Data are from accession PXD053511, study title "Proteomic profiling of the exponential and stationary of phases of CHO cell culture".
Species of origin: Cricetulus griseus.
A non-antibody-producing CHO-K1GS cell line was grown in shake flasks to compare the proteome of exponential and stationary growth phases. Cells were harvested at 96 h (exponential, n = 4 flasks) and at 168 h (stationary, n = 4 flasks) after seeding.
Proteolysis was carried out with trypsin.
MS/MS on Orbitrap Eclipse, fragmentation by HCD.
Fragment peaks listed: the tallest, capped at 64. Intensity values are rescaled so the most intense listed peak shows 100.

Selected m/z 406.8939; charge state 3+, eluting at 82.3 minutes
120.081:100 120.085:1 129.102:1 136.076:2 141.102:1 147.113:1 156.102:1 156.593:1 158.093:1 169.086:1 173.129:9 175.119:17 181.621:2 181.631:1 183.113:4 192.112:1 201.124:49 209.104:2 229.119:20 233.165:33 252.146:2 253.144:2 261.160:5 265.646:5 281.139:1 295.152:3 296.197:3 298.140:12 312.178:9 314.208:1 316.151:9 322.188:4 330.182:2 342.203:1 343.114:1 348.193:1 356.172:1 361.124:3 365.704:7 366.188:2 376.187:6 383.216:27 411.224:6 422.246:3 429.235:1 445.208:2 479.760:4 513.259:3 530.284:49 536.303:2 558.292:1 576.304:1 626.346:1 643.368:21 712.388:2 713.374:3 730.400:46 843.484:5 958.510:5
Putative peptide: FLDLSLFAHR
How sure: confident, 99%
Modifications: none | Bonds covered: 9 of 9 | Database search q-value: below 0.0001 | Species: Cricetulus griseus | Neutral mass: 1217.660 Da | Stretches of unproven order: none
Fragment assignments: y1 +R at 175.12, y2 +H at 312.18, y2(2+) at 156.59, y3 +A at 383.22, y3(2+) at 192.11, y4 +F at 530.28, y4(2+) at 265.65, y5 +L at 643.37, y5(2+) at 322.19, y6 +S at 730.40, y6(2+) at 365.70, y7 +L at 843.48, y7(2+) at 422.25, y8 +D at 958.51, y8(2+) at 479.76, y9(2+) +L at 536.30, b2 +FL at 261.16, b3 +D at 376.19, b5 +LS at 576.30, y1-NH3 at 158.09, y2-NH3 at 295.15, y3-NH3 at 366.19, y4-NH3 at 513.26, y5-NH3 at 626.35, y6-H2O at 712.39, y6-NH3 at 713.37, b5-H2O at 558.29, a2 at 233.17, a3 at 348.19, int. LS-CO at 173.13, int. LS-H2O at 183.11, int. LS at 201.12, int. AH at 209.10, int. LD at 229.12, int. LSL-H2O at 296.20, int. DLS-H2O at 298.14, int. LSL at 314.21, int. DLS at 316.15, int. LDL at 342.20, int. FAH at 356.17, int. LDLS at 429.24, F immonium at 120.08